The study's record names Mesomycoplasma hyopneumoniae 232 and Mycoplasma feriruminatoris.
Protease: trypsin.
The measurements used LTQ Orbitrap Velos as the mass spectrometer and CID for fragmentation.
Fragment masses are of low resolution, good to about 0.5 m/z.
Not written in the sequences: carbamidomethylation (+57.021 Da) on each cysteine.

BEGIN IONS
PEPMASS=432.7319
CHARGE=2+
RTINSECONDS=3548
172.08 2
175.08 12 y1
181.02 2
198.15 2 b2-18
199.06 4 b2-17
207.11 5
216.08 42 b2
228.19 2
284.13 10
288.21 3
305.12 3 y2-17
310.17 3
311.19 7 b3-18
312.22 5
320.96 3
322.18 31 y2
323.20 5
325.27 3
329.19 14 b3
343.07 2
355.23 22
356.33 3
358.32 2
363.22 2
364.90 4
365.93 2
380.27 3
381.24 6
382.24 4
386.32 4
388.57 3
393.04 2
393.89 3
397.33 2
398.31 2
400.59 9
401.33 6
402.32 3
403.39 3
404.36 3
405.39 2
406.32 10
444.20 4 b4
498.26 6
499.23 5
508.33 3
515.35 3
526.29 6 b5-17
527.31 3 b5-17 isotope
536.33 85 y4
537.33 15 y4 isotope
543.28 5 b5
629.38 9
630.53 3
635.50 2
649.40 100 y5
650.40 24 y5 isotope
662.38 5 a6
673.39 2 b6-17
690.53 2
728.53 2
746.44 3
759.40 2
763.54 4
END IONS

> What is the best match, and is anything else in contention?
#1 TNLDVFR (99%)

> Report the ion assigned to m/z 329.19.
The peak at m/z 329.19 is assigned to b3, which represents the first 3 residues (TNL), charge 1+.

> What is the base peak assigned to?
You are looking at y5 at m/z 649.40, which corresponds to the last 5 residues (LDVFR), charge 1+.

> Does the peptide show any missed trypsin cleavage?
There are none.